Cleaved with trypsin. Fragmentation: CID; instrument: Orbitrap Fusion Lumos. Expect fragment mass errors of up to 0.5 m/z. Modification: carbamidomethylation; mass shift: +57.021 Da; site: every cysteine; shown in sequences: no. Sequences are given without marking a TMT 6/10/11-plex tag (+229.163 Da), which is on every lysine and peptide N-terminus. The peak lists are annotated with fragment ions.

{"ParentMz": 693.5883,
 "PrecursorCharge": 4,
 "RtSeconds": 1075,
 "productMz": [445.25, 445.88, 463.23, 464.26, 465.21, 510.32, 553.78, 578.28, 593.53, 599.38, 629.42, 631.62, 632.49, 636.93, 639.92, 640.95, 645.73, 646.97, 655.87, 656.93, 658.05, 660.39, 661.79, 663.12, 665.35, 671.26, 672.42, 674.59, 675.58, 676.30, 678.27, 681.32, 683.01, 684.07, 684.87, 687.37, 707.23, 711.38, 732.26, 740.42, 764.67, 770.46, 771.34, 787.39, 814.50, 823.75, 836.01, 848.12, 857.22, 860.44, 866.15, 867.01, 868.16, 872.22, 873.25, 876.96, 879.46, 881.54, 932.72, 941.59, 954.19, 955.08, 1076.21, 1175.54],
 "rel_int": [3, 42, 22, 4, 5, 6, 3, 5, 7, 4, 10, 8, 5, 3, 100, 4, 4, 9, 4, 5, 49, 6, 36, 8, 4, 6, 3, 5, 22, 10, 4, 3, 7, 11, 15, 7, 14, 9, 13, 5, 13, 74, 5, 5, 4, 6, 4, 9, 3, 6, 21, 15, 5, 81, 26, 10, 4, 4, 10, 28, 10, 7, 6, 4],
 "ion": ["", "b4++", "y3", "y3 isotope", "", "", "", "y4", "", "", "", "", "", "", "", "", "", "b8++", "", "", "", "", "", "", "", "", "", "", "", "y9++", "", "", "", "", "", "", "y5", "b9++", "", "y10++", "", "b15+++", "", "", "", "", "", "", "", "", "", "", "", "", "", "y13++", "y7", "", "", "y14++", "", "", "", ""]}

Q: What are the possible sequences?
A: TKSDESGEEKNGDEDCQR - 0.99

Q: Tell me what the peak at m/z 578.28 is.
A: At m/z 578.28: y4, corresponding to the last 4 residues (DCQR), charge 1+.